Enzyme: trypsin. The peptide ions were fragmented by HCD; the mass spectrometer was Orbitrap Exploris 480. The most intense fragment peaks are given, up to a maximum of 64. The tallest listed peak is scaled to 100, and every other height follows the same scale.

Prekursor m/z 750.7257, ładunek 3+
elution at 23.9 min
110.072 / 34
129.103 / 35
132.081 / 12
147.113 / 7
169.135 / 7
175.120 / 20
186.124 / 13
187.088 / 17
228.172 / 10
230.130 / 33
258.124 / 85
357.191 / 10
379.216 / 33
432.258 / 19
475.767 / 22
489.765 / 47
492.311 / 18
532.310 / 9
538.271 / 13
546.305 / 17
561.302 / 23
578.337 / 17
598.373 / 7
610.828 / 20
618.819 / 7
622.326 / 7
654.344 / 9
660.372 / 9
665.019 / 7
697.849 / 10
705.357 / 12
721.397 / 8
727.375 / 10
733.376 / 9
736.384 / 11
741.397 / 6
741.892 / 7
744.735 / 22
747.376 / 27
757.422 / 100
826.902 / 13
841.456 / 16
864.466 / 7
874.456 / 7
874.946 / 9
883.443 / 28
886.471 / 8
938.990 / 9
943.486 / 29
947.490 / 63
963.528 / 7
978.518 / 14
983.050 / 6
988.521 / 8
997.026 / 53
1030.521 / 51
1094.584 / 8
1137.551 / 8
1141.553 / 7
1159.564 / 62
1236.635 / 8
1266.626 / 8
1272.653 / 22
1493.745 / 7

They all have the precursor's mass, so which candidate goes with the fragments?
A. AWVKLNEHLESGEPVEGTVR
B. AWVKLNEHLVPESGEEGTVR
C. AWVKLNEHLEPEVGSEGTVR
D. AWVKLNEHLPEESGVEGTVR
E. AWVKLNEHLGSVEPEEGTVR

Answer: A, AWVKLNEHLESGEPVEGTVR. Compare the matched b and y ions: 27 for A, 18 for B, 19 for C, 18 for D and 17 for E.

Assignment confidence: high
Peaks accounted for:
y1: 175.120
y4: 432.258
y5: 561.302
y6: 660.372
y7: 757.422
y7^2+: 379.216
y8: 886.471
y9: 943.486
y10: 1030.521
y11: 1159.564
y12: 1272.653
y13^2+: 705.357
y15^2+: 826.902
y16^2+: 883.443
y17^2+: 947.490
y18^2+: 997.026
y18^3+: 665.019
b2: 258.124
b3: 357.191
b5: 598.373
b7: 841.456
b8: 978.518
b8^2+: 489.765
b9^2+: 546.305
b10^2+: 610.828
b11^2+: 654.344
b13: 1493.745
b13^2+: 747.376
y11-H2O: 1141.553
y18-NH3^2+: 988.521
a2: 230.130
internal VK: 228.172
imm(H): 110.072